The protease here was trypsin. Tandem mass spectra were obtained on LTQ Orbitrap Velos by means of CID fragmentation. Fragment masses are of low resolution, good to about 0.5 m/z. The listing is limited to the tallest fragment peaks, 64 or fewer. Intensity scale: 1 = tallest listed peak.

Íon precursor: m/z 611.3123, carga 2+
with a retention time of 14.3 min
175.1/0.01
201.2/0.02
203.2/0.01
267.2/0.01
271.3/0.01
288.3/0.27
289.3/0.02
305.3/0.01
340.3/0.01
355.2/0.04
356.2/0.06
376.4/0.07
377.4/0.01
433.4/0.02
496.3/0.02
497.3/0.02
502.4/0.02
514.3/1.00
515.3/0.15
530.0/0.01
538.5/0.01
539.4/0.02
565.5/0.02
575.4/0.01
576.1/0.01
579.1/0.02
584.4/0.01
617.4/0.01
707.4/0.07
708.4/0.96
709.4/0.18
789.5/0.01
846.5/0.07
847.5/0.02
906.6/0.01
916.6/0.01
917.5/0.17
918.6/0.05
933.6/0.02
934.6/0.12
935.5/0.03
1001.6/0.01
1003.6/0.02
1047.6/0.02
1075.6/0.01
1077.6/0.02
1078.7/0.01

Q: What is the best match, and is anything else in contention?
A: [iTRAQ8plex]-AGC[Carbamidomethyl]DPELR
Confidence: almost certain

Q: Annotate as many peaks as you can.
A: y2 (288.3), y4 (514.3), y7 (846.5), b1 (376.4), b2 (433.4), b4 (708.4), b6 (934.6), b7 (1047.6), y4-NH3 (497.3), b6-NH3 (917.5), b1 iso1 (377.4), y4 iso1 (515.3), b4 iso1 (709.4), y7 iso1 (847.5), b6-NH3 iso1 (918.6), b6 iso1 (935.5)

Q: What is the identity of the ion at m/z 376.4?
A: For m/z 376.4, the assignment is b1: the first residue (A), charge 1+.